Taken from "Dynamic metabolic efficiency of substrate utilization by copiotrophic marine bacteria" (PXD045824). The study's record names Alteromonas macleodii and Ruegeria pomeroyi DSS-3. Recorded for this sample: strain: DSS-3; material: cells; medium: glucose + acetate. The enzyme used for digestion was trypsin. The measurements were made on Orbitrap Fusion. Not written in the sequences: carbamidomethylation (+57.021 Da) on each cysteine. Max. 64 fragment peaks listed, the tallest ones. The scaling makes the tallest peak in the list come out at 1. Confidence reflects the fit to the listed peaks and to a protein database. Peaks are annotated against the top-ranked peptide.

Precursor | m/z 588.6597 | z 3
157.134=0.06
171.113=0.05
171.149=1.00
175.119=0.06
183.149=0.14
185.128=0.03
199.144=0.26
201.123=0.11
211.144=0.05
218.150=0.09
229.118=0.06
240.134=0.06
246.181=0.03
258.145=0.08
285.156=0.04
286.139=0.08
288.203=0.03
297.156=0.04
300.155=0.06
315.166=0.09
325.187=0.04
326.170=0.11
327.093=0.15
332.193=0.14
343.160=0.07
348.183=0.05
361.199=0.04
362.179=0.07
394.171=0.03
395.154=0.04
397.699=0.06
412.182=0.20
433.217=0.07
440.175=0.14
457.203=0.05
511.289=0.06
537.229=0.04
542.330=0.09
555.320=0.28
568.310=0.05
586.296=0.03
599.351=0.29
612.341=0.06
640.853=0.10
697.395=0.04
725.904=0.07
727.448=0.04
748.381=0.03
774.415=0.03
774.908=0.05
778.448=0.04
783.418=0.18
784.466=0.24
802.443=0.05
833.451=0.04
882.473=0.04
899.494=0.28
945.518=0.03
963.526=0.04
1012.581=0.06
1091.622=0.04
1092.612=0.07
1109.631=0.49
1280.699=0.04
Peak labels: 218.150: y2, 332.193: y3, 542.330: y5, 599.351: y6, 727.448: y7, 784.466: y8, 899.494: y9, 1012.581: y10, 1109.631: y11, 555.320: y11^2, 612.341: y12^2, 1280.699: y13, 640.853: y13^2, 697.395: y14^2, 725.904: y15^2, 783.418: y16^2, 199.144: b2, 201.123: y2-17, 315.166: y3-17, 882.473: y9-17, 1091.622: y11-18, 1092.612: y11-17, 774.415: y16-18^2, 774.908: y16-17^2, 171.149: a2, 171.113: internal GL, 183.149: internal PI-28, 211.144: internal PI, 229.118: internal ID, 285.156: internal LGN, 286.139: internal DGL, 325.187: internal NPI, 326.170: internal PID, 343.160: internal DGLG, 511.289: internal PIDGK, 568.310: internal PIDGKG
Candidate: VVDGLGNPIDGKGPINAK (secure)
PTMs: none; Calculated mass: 1762.9577 Da; Mass error: -0.3 ppm; Protein: ATP synthase subunit alpha (atpA, Q5LNN9); Location: 107-124; Species: Ruegeria pomeroyi